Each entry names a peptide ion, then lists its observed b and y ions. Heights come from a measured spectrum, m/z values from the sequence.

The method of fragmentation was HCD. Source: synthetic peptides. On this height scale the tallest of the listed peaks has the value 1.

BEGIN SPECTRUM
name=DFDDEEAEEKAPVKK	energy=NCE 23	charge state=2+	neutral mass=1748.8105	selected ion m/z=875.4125
Peak m/z	Relative	label
147.113	0.31	y1
275.208	0.48	y2
471.329	0.99	y4
542.366	0.47	y5
622.199	0.18	b5
629.338	0.50	y11 2+
670.461	0.30	y6
686.851	0.68	y12 2+
744.365	0.54	y13 2+
751.242	0.16	b6
799.504	0.27	y7
817.899	1.00	y14 2+
822.279	0.15	b7
928.546	0.26	y8
951.321	0.25	b8
999.583	0.53	y9
1080.364	0.20	b9
1128.626	0.27	y10
1279.496	0.64	b11
1475.617	0.43	b13
END SPECTRUM

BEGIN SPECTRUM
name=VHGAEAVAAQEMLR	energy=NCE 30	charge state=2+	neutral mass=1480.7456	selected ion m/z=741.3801
Peak m/z	Relative	label
175.119	0.09	y1
237.135	0.80	b2
294.156	0.21	b3
365.193	0.12	b4
419.243	0.04	y3
494.236	0.12	b5
548.286	0.02	y4
565.273	0.17	b6
664.341	0.09	b7
676.345	0.05	y5
691.846	0.78	y13 2+
735.378	0.06	b8
747.382	0.14	y6
806.416	0.02	b9
818.419	0.27	y7
917.487	0.19	y8
988.524	0.22	y9
1117.567	0.20	y10
1188.604	0.15	y11
1245.626	1.00	y12
END SPECTRUM

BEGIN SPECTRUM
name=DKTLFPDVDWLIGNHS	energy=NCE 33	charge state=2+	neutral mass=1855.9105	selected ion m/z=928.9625
Peak m/z	Relative	label
243.109	0.27	y2
244.129	0.47	b2
345.177	0.45	b3
357.152	0.08	y3
414.173	0.46	y4
458.261	0.37	b4
527.257	0.42	y5
605.329	0.42	b5
626.801	0.07	y11 2+
640.341	0.23	y6
700.336	0.07	y12 2+
702.382	0.02	b6
817.409	0.03	b7
826.421	0.31	y7
871.449	0.03	y15 2+
876.441	0.02	b15 2+
916.477	0.03	b8
941.448	0.12	y8
1031.504	0.03	b9
1040.516	0.12	y9
1155.543	0.07	y10
1217.584	0.05	b10
1252.596	1.00	y11
1330.668	0.02	b11
1399.664	0.16	y12
END SPECTRUM

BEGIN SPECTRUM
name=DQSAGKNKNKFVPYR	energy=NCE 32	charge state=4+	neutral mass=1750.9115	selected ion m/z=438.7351
Peak m/z	Relative	label
175.119	0.14	y1
218.121	0.17	y3 2+
244.093	0.12	b2
338.182	0.10	y2
405.237	0.01	y6 2+
435.235	1.00	y3
450.926	0.03	y11 3+
462.259	0.02	y7 2+
474.605	0.05	y12 3+
503.616	0.14	y13 3+
534.303	0.21	y4
583.327	0.04	y9 2+
647.375	0.01	y10 2+
675.886	0.09	y11 2+
681.372	0.17	y5
711.404	0.02	y12 2+
809.467	0.03	y6
923.510	0.02	y7
END SPECTRUM

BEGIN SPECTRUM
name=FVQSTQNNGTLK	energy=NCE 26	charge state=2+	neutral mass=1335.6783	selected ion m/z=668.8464
Peak m/z	Relative	label
147.113	0.09	y1
247.144	0.42	b2
260.197	0.06	y2
361.245	0.03	y3
375.203	0.33	b3
387.709	0.02	y7 2+
418.266	0.08	y4
438.233	0.04	y8 2+
462.235	0.06	b4
532.309	0.09	y5
545.778	0.50	y10 2+
563.282	0.02	b5
595.312	0.08	y11 2+
646.352	0.24	y6
691.341	0.02	b6
774.410	0.26	y7
875.458	0.34	y8
962.490	1.00	y9
1090.549	0.67	y10
1189.617	0.02	y11
END SPECTRUM

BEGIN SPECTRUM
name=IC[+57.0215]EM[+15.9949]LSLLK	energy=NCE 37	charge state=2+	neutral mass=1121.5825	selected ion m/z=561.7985
Peak m/z	Relative	label
147.113	1.00	y1
260.197	0.71	y2
274.122	0.58	b2
373.281	0.36	y3
403.165	0.15	b3
460.313	0.82	y4
505.256	0.26	y8 2+
550.200	0.31	b4
573.397	0.50	y5
663.284	0.03	b5
720.432	0.51	y6
750.316	0.12	b6
849.475	0.67	y7
863.400	0.08	b7
1009.506	0.82	y8
END SPECTRUM